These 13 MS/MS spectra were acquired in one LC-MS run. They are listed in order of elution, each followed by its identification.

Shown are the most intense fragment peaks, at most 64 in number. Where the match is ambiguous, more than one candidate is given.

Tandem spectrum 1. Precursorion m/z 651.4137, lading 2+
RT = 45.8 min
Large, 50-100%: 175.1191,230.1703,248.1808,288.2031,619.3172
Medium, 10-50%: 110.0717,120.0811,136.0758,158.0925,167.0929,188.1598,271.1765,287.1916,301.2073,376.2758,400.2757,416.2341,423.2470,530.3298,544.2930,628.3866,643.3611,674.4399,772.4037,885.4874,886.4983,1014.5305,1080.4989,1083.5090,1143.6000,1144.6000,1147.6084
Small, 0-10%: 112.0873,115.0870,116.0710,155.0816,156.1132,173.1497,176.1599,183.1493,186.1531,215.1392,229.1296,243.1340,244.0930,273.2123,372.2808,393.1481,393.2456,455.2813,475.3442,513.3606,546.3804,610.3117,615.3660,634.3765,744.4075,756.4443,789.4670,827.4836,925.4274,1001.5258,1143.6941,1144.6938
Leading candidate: (+229.16)-GLIDQAVK(+229.16) [very likely]
Formula: C53[13C]8H106N12[15N]2O16 | Neutral mass: 1300.813 Da
Labelled peaks:
y1 +K(+229.16)	376.2758
y2 +V	475.3442
y3 +A	546.3804
y4 +Q	674.4399
y5 +D	789.4670
b1 +(+229.16)-G	287.1916
b2 +L	400.2757
b3 +I	513.3606
b4 +D	628.3866
b5 +Q	756.4443
b6 +A	827.4836
a2	372.2808
tag ion	230.1703
Apparently also in the isolation window: (+229.16)-ADQVELEIR [z=2] - y1 175.1191, y2 288.2031, b2 416.2341, y4 530.3298, b3 544.2930, b4 643.3611, b5 772.4037, b6 885.4874, y7 886.4983, y8 1001.5258, b7 1014.5305

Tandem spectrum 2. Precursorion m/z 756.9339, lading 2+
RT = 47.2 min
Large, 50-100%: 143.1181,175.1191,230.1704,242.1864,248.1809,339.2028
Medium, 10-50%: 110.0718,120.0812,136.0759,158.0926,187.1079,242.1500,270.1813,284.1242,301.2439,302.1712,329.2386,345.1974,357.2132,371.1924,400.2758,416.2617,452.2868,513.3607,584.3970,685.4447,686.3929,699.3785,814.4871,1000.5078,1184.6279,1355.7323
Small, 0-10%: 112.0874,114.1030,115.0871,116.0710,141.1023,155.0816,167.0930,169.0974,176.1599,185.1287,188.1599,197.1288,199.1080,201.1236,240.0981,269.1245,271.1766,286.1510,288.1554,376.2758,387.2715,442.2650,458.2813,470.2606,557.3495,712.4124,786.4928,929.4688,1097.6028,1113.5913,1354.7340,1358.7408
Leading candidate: (+229.16)-VALATEPADLQR [near certain]
Formula: C63[13C]4H114N17[15N]O21 | Neutral mass: 1511.853 Da
Labelled peaks:
y1 +R	175.1191
y3 +LQ	416.2617
y6 +PAD	699.3785
y8 +TE	929.4688
y9 +A	1000.5078
y10 +L	1113.5913
y11 +A	1184.6279
b1 +(+229.16)-V	329.2386
b2 +A	400.2758
b3 +L	513.3607
b4 +A	584.3970
b5 +T	685.4447
b6 +E	814.4871
b9 +PAD	1097.6028
y1-NH3	158.0926
y2-NH3	286.1510
a1	301.2439
a6	786.4928
internal-PAD	284.1242
internal-ALAT	357.2132
immonium R-NH3	112.0874
tag ion	230.1704

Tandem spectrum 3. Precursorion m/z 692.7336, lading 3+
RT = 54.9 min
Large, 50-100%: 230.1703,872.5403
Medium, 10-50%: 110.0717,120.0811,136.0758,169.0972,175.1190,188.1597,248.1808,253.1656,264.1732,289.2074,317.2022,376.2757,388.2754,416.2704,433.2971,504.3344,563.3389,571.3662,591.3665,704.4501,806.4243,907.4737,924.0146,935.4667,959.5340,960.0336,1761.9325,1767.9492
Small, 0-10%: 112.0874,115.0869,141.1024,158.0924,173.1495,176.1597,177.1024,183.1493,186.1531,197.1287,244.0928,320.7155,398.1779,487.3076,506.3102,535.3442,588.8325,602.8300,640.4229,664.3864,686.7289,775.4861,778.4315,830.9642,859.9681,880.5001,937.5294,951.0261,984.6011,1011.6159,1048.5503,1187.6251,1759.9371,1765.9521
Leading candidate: (+229.16)-SVFENEIRPALSAGK(+229.16) [near certain]
Formula: C87[13C]8H156N22[15N]2O27 | Neutral mass: 2075.179 Da
Labelled peaks:
y1 +K(+229.16)	376.2757
y2 +G	433.2971
y3 +A	504.3344
y4 +S	591.3665
y5 +L	704.4501
y6 +A	775.4861
y7 +P	872.5403
y9^2 +IR	571.3662
y13^2	830.9642
y14^2 +V	880.5001
b1 +(+229.16)-S	317.2022
b2 +V	416.2704
b3 +F	563.3389
b5 +EN	806.4243
b6 +E	935.4667
b7 +I	1048.5503
b8^2 +R	602.8300
y3-NH3	487.3076
y8-NH3	1011.6159
y8-NH3^2	506.3102
b8-NH3	1187.6251
a1	289.2074
a2	388.2754
a3	535.3442
a5	778.4315
a6	907.4737
parent-H2O^3	686.7289
internal-PA-CO	141.1024
internal-PA	169.0972
internal-EN	244.0928
immonium R-NH3	112.0874
immonium F	120.0811
tag ion	230.1703

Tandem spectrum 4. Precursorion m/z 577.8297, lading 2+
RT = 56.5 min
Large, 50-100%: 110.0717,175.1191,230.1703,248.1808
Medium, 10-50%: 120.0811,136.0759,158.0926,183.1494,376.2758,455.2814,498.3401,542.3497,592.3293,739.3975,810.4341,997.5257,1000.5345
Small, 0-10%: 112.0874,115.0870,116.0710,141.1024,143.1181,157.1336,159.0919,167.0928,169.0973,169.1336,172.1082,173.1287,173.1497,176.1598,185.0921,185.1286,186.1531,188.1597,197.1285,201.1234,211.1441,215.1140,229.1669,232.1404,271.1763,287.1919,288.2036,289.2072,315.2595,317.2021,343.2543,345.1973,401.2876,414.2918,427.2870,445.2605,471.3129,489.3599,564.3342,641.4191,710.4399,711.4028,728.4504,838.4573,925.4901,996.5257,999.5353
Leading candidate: (+229.16)-SAGFFALGR [near certain]
Formula: C51[13C]4H84N13[15N]O13 | Neutral mass: 1153.645 Da
Labelled peaks:
y1 +R	175.1191
y2 +G	232.1404
y8	838.4573
b1 +(+229.16)-S	317.2021
b3 +AG	445.2605
b4 +F	592.3293
b5 +F	739.3975
b6 +A	810.4341
y1-NH3	158.0926
y2-NH3	215.1140
a1	289.2072
a4	564.3342
a5	711.4028
immonium R-NH3	112.0874
immonium F	120.0811
tag ion	230.1703

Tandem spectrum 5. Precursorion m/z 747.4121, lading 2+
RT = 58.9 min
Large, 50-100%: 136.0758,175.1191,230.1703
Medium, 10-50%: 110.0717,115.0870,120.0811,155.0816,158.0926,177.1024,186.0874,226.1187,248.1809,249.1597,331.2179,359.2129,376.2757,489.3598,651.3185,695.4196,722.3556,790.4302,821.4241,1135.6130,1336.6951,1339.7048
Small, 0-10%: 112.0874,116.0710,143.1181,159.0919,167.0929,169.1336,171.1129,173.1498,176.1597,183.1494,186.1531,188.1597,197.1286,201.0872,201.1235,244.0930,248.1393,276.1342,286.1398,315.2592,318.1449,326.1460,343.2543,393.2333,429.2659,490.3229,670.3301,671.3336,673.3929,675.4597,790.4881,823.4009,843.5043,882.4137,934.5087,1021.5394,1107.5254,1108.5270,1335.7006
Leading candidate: (+229.16)-EYEAVLSLGQR [near certain]
Formula: C63[13C]4H109N16[15N]O21 | Neutral mass: 1492.810 Da
Labelled peaks:
y1 +R	175.1191
y6	673.3929
y8 +AV	843.5043
y10 +YE	1135.6130
b1 +(+229.16)-E	359.2129
b3 +YE	651.3185
b4 +A	722.3556
b5 +V	821.4241
b6 +L	934.5087
b7 +S	1021.5394
y1-NH3	158.0926
a1	331.2179
immonium R-NH3	112.0874
immonium Y	136.0758
tag ion	230.1703

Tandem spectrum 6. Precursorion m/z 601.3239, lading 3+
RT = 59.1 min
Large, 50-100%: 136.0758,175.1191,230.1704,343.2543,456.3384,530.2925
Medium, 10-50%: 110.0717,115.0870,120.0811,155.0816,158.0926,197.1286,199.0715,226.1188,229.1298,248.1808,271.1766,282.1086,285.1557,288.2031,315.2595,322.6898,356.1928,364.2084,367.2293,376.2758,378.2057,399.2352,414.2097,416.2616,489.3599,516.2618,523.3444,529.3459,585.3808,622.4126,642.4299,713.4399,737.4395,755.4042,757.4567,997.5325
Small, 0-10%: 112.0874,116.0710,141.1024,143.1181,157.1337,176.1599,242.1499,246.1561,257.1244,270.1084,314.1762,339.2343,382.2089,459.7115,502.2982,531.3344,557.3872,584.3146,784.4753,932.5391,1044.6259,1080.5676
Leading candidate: (+229.16)-HYPQFYDVFK(+229.16) [very likely]
Formula: C83[13C]8H126N16[15N]2O20 | Neutral mass: 1800.950 Da
Labelled peaks:
y1 +K(+229.16)	376.2758
y2 +F	523.3444
y3 +V	622.4126
y4 +D	737.4395
b1 +(+229.16)-H	367.2293
b2 +Y	530.2925
b3^2 +P	314.1762
b4 +Q	755.4042
b4^2	378.2057
a1	339.2343
a2	502.2982
immonium H	110.0717
immonium F	120.0811
immonium Y	136.0758
tag ion	230.1704

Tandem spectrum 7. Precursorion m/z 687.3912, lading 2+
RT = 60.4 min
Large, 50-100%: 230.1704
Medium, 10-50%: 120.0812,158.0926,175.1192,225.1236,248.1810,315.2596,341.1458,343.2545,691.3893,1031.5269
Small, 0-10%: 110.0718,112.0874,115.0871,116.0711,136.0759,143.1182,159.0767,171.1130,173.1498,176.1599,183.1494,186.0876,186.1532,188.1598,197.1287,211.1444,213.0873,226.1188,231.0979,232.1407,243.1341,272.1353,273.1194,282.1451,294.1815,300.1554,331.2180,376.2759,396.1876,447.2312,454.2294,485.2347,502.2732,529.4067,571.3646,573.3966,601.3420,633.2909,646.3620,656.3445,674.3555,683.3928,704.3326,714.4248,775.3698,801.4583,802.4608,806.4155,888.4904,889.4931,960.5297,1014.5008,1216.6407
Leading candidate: (+229.16)-IPQDLAAFNR [very likely]
Formula: C59[13C]4H101N16[15N]O17 | Neutral mass: 1372.768 Da
Labelled peaks:
y1 +R	175.1192
y6	691.3893
y7 +D	806.4155
y9 +PQ	1031.5269
b1 +(+229.16)-I	343.2545
b4 +PQD	683.3928
y1-NH3	158.0926
y2-NH3	272.1353
y6-NH3	674.3555
y9-NH3	1014.5008
a1	315.2596
internal-DLA	300.1554
internal-PQD	341.1458
internal-PQDL	454.2294
immonium R-NH3	112.0874
immonium F	120.0812
tag ion	230.1704

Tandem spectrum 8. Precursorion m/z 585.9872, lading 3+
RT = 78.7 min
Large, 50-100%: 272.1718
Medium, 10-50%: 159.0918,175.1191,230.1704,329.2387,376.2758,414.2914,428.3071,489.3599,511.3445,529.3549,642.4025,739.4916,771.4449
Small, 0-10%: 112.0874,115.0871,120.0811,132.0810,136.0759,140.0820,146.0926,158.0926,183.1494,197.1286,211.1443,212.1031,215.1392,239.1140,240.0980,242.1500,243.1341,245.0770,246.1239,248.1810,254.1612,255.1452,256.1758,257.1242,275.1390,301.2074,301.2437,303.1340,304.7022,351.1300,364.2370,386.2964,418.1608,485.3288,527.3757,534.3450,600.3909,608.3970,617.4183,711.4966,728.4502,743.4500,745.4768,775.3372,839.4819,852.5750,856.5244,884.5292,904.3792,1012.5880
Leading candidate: (+229.16)-VVTPLLESWDDPR [near certain]
Formula: C77[13C]4H127N18[15N]O24 | Neutral mass: 1754.940 Da
Labelled peaks:
y1 +R	175.1191
y2 +P	272.1718
y6	775.3372
y7 +E	904.3792
b1 +(+229.16)-V	329.2387
b2 +V	428.3071
b3 +T	529.3549
b5 +PL	739.4916
b6 +L	852.5750
y1-NH3	158.0926
y2-H2O	254.1612
y2-NH3	255.1452
b3-H2O	511.3445
b4-H2O	608.3970
a1	301.2437
a5	711.4966
internal-PL-CO	183.1494
internal-PL	211.1443
internal-LE-CO	215.1392
internal-LE	243.1341
immonium R-NH3	112.0874
immonium W	159.0918
tag ion	230.1704
Apparently also in the isolation window: (+229.16)-ALIDELQQQLK(+229.16) [z=3] - y1 376.2758, b2 414.2914, y2 489.3599, b3 527.3757, y3 617.4183, b4 642.4025, y4 745.4768, b5 771.4449, b6 884.5292, b7 1012.5880

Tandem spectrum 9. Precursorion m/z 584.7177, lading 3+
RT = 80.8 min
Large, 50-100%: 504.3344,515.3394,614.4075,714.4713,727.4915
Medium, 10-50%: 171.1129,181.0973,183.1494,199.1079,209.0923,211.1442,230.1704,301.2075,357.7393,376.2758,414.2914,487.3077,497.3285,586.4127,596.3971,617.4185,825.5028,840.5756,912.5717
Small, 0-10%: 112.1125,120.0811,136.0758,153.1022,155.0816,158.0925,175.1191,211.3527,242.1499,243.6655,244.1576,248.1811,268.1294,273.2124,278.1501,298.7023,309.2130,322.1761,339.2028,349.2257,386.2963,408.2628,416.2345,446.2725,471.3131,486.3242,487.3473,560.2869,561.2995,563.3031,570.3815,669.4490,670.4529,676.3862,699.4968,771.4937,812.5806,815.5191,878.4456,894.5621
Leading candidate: (+229.16)-AITVLIPTPLQK(+229.16) [near certain]
Formula: C77[13C]8H148N16[15N]2O20 | Neutral mass: 1751.131 Da
Labelled peaks:
y1 +K(+229.16)	376.2758
y2 +Q	504.3344
y3 +L	617.4185
y3^2	309.2130
y4 +P	714.4713
y4^2	357.7393
y5 +T	815.5191
y5^2	408.2628
y6 +P	912.5717
b1 +(+229.16)-A	301.2075
b2 +I	414.2914
b3 +T	515.3394
b4 +V	614.4075
b5 +L	727.4915
b6 +I	840.5756
y2-H2O	486.3242
y2-NH3	487.3077
y2-NH3^2	244.1576
y4-NH3^2	349.2257
y6-H2O	894.5621
b3-H2O	497.3285
b4-H2O	596.3971
a1	273.2124
a2	386.2963
a3	487.3473
a4	586.4127
a5	699.4968
a6	812.5806
internal-PT-CO	171.1129
internal-PT-H2O	181.0973
internal-IP-CO	183.1494
internal-PT	199.1079
internal-IP	211.1442
internal-LQ	242.1499
internal-PLQ	339.2028
tag ion	230.1704

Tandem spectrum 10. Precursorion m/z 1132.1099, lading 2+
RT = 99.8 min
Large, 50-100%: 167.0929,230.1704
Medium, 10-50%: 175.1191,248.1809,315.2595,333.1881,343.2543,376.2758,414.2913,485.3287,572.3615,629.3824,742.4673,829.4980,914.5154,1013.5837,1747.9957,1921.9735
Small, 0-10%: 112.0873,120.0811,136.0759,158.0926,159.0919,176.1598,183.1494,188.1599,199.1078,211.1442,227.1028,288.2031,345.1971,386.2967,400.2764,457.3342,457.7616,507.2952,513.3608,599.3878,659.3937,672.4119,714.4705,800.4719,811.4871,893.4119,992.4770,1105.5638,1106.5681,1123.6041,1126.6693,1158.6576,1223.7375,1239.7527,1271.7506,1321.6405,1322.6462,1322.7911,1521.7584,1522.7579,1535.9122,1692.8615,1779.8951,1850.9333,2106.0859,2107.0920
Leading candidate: (+229.16)-IAASGLSISELVSTAWDSAR [near certain]
Formula: C96[13C]4H164N25[15N]O33 | Neutral mass: 2262.205 Da
Labelled peaks:
y1 +R	175.1191
y3 +SA	333.1881
y8	893.4119
y9 +V	992.4770
y10 +L	1105.5638
y12 +SE	1321.6405
y14 +SI	1521.7584
b1 +(+229.16)-I	343.2543
b2 +A	414.2913
b3 +A	485.3287
b4 +S	572.3615
b5 +G	629.3824
b6 +L	742.4673
b7 +S	829.4980
b10 +ISE	1158.6576
b11 +L	1271.7506
y1-NH3	158.0926
b7-H2O	811.4871
a1	315.2595
a2	386.2967
a3	457.3342
a6	714.4705
parent-NH3^2	1123.6041
immonium R-NH3	112.0873
immonium W	159.0919
tag ion	230.1704
y10 13C	1106.5681
y12 13C	1322.6462
y14 13C	1522.7579

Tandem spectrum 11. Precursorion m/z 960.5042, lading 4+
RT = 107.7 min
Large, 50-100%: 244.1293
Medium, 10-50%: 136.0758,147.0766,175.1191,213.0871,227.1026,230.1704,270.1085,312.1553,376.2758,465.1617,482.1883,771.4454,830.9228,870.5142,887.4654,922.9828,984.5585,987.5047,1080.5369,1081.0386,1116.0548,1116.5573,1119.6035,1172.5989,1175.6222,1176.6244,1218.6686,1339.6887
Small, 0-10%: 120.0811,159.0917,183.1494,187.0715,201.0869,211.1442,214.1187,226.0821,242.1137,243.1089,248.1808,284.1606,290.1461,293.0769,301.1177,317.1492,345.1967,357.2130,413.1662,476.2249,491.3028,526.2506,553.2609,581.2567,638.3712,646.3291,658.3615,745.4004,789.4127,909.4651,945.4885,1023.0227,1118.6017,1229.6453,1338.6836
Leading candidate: (+229.16)-GEELIVNPHPDTELAEADALIVVGENQALSQLPQ [very likely]
Formula: C165[13C]4H273N42[15N]O58 | Neutral mass: 3837.988 Da
Labelled peaks:
y1 +Q	147.0766
y2 +P	244.1293
y3 +L	357.2130
b4	658.3615
b5 +I	771.4454
b6 +V	870.5142
b7 +N	984.5585
b9 +PH	1218.6686
b13^2	830.9228
b14^2 +L	887.4654
b15^2 +A	922.9828
b16^2 +E	987.5047
b17^2 +A	1023.0227
b18^2 +D	1080.5369
b19^2 +A	1116.0548
b20^2 +L	1172.5989
y2-NH3	227.1026
tag ion	230.1704
b18^2 13C	1081.0386
b19^2 13C	1116.5573

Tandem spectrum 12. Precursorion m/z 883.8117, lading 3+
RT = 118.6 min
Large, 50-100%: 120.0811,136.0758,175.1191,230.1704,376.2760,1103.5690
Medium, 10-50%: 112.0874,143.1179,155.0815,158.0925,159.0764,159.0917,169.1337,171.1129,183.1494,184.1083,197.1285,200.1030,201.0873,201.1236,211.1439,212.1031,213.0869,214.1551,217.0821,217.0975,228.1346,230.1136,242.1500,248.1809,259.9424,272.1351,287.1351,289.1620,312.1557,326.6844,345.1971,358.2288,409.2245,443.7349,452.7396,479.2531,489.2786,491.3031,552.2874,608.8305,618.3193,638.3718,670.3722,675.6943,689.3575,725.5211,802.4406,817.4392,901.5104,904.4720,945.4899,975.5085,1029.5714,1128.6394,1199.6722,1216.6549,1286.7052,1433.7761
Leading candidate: (+229.16)-QPSQFSAQIFSAVQVIAESLNR [near certain]
Formula: C115[13C]4H190N31[15N]O36 | Neutral mass: 2648.413 Da
Labelled peaks:
y1 +R	175.1191
y2 +N	289.1620
y4 +SL	489.2786
y5 +E	618.3193
y6 +A	689.3575
y7 +I	802.4406
y8 +V	901.5104
y9 +Q	1029.5714
y10 +V	1128.6394
y11 +A	1199.6722
y12 +S	1286.7052
y13 +F	1433.7761
b1 +(+229.16)-Q	358.2288
b4 +PSQ	670.3722
b5 +F	817.4392
b6 +S	904.4720
b7 +A	975.5085
b8 +Q	1103.5690
b9 +I	1216.6549
y1-NH3	158.0925
y2-NH3	272.1351
internal-SAQ	287.1351
immonium R-NH3	112.0874
immonium F	120.0811
tag ion	230.1704

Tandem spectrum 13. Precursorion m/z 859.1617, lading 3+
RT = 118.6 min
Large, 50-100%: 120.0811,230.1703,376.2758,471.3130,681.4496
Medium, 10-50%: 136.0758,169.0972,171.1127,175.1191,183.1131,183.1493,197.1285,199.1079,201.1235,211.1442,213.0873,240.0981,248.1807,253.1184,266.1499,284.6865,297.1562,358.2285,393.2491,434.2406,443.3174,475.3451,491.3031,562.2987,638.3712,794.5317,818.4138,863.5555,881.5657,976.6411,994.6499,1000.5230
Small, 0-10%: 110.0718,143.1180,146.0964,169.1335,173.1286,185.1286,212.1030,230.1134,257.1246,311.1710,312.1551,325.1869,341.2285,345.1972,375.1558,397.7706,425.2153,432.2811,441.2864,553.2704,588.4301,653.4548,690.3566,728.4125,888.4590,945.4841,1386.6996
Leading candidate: (+229.16)-AGIPILSLPTPPAPAQQQLSLFS [very likely]
Formula: C117[13C]4H196N27[15N]O33 | Neutral mass: 2574.463 Da
Labelled peaks:
y2 +FS	253.1184
b2 +(+229.16)-AG	358.2285
b3 +I	471.3130
b5 +PI	681.4496
b6 +L	794.5317
b7 +S	881.5657
b8 +L	994.6499
b7-H2O	863.5555
b8-H2O	976.6411
a3	443.3174
a5	653.4548
internal-PPA	266.1499
internal-PAQ	297.1562
internal-PAQQ	425.2153
internal-PPAPA	434.2406
internal-PAQQQ	553.2704
internal-PPAPAQ	562.2987
immonium F	120.0811
tag ion	230.1703

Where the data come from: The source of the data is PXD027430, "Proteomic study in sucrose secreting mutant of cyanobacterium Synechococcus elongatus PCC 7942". Source species: Synechococcus elongatus PCC 7942 = FACHB-805. Sample details: strain: PCC 7942. The sample was digested using trypsin. Acquired on Q Exactive HF.